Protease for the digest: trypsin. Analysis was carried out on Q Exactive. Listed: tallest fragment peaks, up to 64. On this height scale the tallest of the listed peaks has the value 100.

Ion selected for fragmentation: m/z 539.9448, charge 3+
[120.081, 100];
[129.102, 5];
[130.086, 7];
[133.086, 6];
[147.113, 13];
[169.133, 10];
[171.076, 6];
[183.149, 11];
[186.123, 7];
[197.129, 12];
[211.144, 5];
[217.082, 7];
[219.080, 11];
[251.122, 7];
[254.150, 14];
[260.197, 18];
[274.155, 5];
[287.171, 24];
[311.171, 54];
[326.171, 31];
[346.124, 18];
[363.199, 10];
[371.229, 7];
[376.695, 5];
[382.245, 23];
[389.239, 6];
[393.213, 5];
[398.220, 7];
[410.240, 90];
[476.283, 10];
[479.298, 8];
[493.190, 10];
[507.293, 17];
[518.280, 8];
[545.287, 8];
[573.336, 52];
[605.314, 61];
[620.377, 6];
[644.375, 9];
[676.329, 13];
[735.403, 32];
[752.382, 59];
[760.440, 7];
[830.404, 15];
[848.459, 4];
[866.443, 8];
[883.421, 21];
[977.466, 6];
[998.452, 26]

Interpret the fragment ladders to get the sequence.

Precursor m/z 539.9448, charge 3+, neutral mass 1616.813 Da.

y ions read from the C-terminal end; the starting point is water plus a proton (19.018):
y1 147.113: +128.095 = K
y2 260.197: +113.084 = L/I
y3 389.239: +129.042 = E
y4 518.280: +129.041 = E
y5 605.314: +87.034 = S
y6 752.382: +147.068 = F
y7 883.421: +131.039 = M
y8 998.452: +115.031 = D
From the last y ion up to MH+: 619.37 = a gap, not read here

b ions in order from the N-terminus, measured from a proton (1.007):
b2 197.129: +196.122 = a gap, perhaps P + V
b3 311.171: +114.042 = N
b4 410.240: +99.069 = V
b5 507.293: +97.053 = P
b6 620.377: +113.084 = L/I
b7 735.403: +115.026 = D
b8 866.443: +131.040 = M

Putting the steps together: [196.122]NVPLDMFSEELK. This is not a full sequence. Mass does not tell L from I, so L stands for either.

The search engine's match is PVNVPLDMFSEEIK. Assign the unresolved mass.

Gap 196.122 -> PV (196.121)
Calculated mass 1616.812 Da; observed 1616.813 Da.

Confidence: very strong, 99%
Peak labels: 120.081 -> imm. F, 129.102 -> y1-H2O, 130.086 -> y1-NH3, 147.113 -> y1, 169.133 -> a2, 183.149 -> int(PL-CO), 197.129 -> b2, 211.144 -> int(PL), 217.082 -> int(SE), 260.197 -> y2, 311.171 -> b3, 326.171 -> int(PLD), 346.124 -> int(SEE), 371.229 -> y3-H2O, 376.695 -> y6^2, 382.245 -> a4, 389.239 -> y3, 393.213 -> b4-NH3, 410.240 -> b4, 479.298 -> a5, 493.190 -> int(FSEE), 507.293 -> b5, 518.280 -> y4, 605.314 -> y5, 620.377 -> b6, 735.403 -> b7, 752.382 -> y6, 866.443 -> b8, 883.421 -> y7, 998.452 -> y8